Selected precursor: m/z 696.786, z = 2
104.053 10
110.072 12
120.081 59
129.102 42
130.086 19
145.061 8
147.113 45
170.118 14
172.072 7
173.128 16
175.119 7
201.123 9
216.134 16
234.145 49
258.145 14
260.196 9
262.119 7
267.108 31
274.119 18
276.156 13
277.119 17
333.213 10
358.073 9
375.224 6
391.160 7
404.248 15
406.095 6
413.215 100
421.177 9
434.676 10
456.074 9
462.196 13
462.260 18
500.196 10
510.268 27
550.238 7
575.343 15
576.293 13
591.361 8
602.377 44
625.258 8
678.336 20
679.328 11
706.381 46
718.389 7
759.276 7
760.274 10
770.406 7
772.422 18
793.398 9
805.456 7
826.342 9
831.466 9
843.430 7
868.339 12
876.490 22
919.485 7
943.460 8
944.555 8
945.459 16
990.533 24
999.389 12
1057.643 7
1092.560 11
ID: GSFEFPVGDAVSK, carrying an iron(III) ion in place of three protons (+52.911 Da) at an undetermined site
Match probability: 90%
Observed mass: 1391.557 Da
Marked peaks:
120.08 → immonium F
234.15 → y2
147.11 → y1
129.10 → y1-H2O
130.09 → y1-NH3
274.12 → b3-H2O
772.42 → y8
216.13 → y2-H2O
404.25 → y4
258.15 → internal AVS
576.29 → y6
333.21 → y3
456.07 → b4-H2O
145.06 → b2
919.49 → y9

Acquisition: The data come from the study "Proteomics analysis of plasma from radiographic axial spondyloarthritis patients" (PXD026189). This one is from Homo sapiens. Plasma proteomics of biologic-naive axial spondyloarthritis patients before and during treatment with the TNF inhibitor adalimumab, sampled at baseline, day 3-5, week 2 and week 14. Patients were classified as responders or non-responders by ASAS20 at week 14 to find markers of treatment effect and response. The sample: material: depleted plasma; time: baseline; treatment: none (pre-treatment); clinical group: axial spondyloarthritis, non-responder. Proteolysis: trypsin. Measurements were performed with Q Exactive HF as the instrument.